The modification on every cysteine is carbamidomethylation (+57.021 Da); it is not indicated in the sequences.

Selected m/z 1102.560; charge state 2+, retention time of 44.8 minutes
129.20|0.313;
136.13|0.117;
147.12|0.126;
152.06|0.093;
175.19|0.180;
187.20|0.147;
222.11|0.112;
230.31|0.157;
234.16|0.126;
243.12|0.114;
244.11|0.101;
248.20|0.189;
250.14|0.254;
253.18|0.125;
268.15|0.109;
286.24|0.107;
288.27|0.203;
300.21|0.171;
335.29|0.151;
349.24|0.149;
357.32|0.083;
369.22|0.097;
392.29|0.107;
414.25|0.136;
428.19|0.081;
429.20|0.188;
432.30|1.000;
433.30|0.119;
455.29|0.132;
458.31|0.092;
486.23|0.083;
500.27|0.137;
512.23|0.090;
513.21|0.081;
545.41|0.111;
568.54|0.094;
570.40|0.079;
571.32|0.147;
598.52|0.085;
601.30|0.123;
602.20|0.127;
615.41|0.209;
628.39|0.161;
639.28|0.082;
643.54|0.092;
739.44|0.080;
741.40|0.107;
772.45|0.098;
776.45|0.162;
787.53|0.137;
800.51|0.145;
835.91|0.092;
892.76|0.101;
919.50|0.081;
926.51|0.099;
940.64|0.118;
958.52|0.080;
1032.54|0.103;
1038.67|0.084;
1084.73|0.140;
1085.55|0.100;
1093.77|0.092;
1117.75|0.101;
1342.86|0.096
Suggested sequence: DALEAAGLKADSAEVSMIPSTK
Estimated probability: 99%
Modifications: none
Chemical formula: C93H158N24O35S
Theoretical neutral mass: 2203.1042 Da
Backbone bonds with an ion: 13 of 21
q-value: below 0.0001
Protein match: Probable transcriptional regulatory protein YebC (yebC, P67176)
Residues: 184-205
Measured neutral mass: 2203.105 Da
Residues the ladder does not order: D1-A2, K9-A10, D11-M17
Ions assigned:
129.20|0.313 y1-H2O;
136.13|0.117 unassigned;
147.12|0.126 y1;
152.06|0.093 unassigned;
175.19|0.180 unassigned;
187.20|0.147 b2;
222.11|0.112 unassigned;
230.31|0.157 unassigned;
234.16|0.126 unassigned;
243.12|0.114 unassigned;
244.11|0.101 unassigned;
248.20|0.189 y2;
250.14|0.254 unassigned;
253.18|0.125 unassigned;
268.15|0.109 unassigned;
286.24|0.107 unassigned;
288.27|0.203 unassigned;
300.21|0.171 b3;
335.29|0.151 y3;
349.24|0.149 unassigned;
357.32|0.083 unassigned;
369.22|0.097 unassigned;
392.29|0.107 unassigned;
414.25|0.136 y4-H2O;
428.19|0.081 unassigned;
429.20|0.188 b4;
432.30|1.000 y4;
433.30|0.119 y4+i;
455.29|0.132 unassigned;
458.31|0.092 unassigned;
486.23|0.083 unassigned;
500.27|0.137 b5;
512.23|0.090 unassigned;
513.21|0.081 unassigned;
545.41|0.111 y5;
568.54|0.094 unassigned;
570.40|0.079 unassigned;
571.32|0.147 b6;
598.52|0.085 unassigned;
601.30|0.123 unassigned;
602.20|0.127 unassigned;
615.41|0.209 unassigned;
628.39|0.161 b7;
639.28|0.082 unassigned;
643.54|0.092 unassigned;
739.44|0.080 unassigned;
741.40|0.107 b8;
772.45|0.098 unassigned;
776.45|0.162 unassigned;
787.53|0.137 unassigned;
800.51|0.145 unassigned;
835.91|0.092 unassigned;
892.76|0.101 unassigned;
919.50|0.081 unassigned;
926.51|0.099 unassigned;
940.64|0.118 b10;
958.52|0.080 unassigned;
1032.54|0.103 unassigned;
1038.67|0.084 unassigned;
1084.73|0.140 unassigned;
1085.55|0.100 unassigned;
1093.77|0.092 prec-H2O^2;
1117.75|0.101 unassigned;
1342.86|0.096 unassigned

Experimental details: Sampled organism(s): Escherichia coli. The protein sample was treated with trypsin for digestion. The measurements used Orbitrap Fusion Lumos as the mass spectrometer and HCD for fragmentation. Fragment tolerance: 0.5 m/z.